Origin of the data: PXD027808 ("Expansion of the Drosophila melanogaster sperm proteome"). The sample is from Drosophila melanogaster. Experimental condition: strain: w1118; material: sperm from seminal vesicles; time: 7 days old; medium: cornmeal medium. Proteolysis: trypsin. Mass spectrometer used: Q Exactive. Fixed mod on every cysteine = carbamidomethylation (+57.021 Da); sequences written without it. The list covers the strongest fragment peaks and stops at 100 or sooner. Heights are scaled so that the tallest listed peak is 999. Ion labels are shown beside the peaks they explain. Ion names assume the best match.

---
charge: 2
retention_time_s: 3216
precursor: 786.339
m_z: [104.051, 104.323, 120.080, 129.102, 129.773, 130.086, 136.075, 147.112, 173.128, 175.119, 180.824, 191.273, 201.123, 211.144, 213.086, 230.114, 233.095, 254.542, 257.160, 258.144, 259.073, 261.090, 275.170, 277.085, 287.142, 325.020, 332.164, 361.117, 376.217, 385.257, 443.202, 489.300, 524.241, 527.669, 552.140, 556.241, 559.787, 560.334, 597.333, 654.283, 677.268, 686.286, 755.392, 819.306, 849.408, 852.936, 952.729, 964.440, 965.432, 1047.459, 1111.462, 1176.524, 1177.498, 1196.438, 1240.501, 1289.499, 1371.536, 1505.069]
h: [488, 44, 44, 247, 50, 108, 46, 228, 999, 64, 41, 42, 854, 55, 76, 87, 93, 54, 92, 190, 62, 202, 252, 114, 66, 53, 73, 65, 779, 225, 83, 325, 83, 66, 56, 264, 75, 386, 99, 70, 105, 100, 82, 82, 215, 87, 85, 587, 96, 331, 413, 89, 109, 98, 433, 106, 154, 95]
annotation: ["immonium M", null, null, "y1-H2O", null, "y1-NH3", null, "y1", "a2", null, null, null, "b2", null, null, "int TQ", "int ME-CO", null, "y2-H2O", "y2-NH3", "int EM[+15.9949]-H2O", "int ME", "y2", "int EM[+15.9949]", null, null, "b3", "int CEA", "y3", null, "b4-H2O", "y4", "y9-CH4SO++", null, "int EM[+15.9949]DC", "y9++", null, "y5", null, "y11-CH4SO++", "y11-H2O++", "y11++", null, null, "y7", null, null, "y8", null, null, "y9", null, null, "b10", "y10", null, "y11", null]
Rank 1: SLMEM[+15.9949]DCEALTQK 0.99
Modified residues: oxidation on M5; Calculated mass: 1570.6677 Da; Share of listed intensity explained: 79%; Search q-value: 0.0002